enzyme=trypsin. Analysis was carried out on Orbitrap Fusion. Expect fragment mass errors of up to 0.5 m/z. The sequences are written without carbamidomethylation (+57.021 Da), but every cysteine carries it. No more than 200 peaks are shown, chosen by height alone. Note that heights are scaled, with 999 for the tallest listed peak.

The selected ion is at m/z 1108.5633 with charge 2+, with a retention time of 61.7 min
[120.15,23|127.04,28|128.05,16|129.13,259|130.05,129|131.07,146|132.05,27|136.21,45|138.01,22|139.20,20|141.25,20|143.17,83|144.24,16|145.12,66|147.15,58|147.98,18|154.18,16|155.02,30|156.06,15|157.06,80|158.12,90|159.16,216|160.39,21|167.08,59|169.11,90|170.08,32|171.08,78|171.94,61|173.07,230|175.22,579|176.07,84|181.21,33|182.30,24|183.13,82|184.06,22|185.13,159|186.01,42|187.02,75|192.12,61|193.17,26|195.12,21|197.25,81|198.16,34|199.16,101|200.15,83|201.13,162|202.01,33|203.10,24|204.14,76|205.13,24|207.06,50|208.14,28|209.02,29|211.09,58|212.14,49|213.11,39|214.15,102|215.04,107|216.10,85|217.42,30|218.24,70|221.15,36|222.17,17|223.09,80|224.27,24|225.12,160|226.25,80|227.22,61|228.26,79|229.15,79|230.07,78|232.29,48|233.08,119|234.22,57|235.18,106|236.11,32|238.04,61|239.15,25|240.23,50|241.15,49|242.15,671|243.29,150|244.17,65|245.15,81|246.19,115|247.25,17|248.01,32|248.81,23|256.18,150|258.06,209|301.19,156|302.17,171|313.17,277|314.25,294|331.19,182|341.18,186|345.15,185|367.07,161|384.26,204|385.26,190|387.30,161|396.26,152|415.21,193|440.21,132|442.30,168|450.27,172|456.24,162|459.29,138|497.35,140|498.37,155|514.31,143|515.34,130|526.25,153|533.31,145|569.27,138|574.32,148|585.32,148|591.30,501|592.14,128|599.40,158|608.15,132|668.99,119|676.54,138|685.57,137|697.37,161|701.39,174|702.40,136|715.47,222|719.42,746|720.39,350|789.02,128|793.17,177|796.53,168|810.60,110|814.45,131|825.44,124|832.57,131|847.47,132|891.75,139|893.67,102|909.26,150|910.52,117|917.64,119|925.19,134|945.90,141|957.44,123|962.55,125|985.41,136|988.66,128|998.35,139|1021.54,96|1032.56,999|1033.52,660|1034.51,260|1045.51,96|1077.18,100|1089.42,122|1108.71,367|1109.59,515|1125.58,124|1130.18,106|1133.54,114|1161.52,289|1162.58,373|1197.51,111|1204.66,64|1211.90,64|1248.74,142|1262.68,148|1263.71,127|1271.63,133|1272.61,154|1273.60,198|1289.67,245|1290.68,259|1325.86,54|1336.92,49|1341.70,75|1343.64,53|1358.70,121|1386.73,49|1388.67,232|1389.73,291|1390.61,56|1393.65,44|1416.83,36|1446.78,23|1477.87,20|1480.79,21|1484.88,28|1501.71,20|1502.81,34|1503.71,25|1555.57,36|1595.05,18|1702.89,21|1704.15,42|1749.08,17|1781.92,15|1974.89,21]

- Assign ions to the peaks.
  136.21 = imm. Y | 158.12 = y1-17 | 175.22 = y1 | 214.15 = a2 | 225.12 = b2-17 | 242.15 = b2 | 256.18 = y2-18 | 313.17 = b3 | 314.25 = y3-17 | 331.19 = y3 | 396.26 = b4-18 | 497.35 = b5-18 | 498.37 = b5-17 | 515.34 = b5 | 569.27 = b6-17 | 574.32 = y5-17 | 591.30 = y5 | 592.14 = y5+i | 697.37 = b7-18 | 701.39 = y6-18 | 715.47 = b7 | 719.42 = y6 | 720.39 = y6+i | 910.52 = b9-17 | 1032.56 = y9 | 1033.52 = y9+i | 1161.52 = y10 | 1271.63 = y11-18 | 1272.61 = y11-17 | 1289.67 = y11 | 1388.67 = y12 | 1480.79 = b14-17 | 1501.71 = y13

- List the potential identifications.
  LQATTAEIVQEPTDQPYGVR (secure)

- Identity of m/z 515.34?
  Identity of m/z 515.34: b5 - the first 5 residues (LQATT), charge 1+.

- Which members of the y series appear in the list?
  y1, y3, y5, y6, y9, y10, y11, y12 and y13.

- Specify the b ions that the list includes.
  b2, b3, b5 and b7.